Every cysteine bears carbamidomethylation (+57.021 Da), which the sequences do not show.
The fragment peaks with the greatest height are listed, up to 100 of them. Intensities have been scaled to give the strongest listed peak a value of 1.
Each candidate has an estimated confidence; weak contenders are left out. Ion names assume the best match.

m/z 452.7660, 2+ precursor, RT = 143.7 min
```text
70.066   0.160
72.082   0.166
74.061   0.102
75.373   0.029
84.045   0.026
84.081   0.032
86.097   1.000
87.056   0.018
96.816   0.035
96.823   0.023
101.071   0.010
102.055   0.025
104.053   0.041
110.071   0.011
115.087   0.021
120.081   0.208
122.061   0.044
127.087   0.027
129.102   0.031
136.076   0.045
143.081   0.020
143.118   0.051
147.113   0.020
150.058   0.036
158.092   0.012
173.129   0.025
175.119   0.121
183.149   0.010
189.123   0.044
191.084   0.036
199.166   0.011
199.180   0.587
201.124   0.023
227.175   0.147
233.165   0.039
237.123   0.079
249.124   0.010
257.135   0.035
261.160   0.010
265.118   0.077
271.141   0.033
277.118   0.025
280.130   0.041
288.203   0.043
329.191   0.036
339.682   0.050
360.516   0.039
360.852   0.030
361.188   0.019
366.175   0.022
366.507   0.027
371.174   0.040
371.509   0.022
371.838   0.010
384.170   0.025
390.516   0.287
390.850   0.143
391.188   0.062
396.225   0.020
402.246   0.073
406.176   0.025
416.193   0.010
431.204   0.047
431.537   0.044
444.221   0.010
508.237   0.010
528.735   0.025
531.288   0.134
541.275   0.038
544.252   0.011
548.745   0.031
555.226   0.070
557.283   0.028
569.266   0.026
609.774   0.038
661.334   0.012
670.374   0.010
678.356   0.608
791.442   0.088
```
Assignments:
  84.045 immonium E-H2O
  86.097 immonium L/I
  87.056 immonium N
  102.055 immonium E
  120.081 immonium F
  158.092 y1-NH3
  175.119 y1
  199.180 a2
  227.175 b2
  233.165 int LF-CO
  249.124 int FE-CO
  261.160 int LF
  277.118 int FE
  288.203 y2
  339.682 y5^2
  396.225 y6^2
  402.246 y3
  531.288 y4
  661.334 y5-NH3
  678.356 y5
  791.442 y6
Candidate: LLFENLR
Conf.: very strong
Alternative assignments: -
Modifications: none; Calculated mass: 903.5178 Da; Matched intensity: 57%; Backbone bonds with an ion: 6 of 6; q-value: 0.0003; Order not shown by the fragments: none

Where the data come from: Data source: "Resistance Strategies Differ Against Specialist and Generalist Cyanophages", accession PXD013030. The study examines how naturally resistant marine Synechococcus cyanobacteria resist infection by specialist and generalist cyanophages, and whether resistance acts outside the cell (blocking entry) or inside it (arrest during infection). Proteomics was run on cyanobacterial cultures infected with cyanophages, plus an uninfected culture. Conditions of this sample: organism: Synechococcus; treatment: uninfected. Digest: trypsin. Note that the data were acquired on Q Exactive with HCD fragmentation.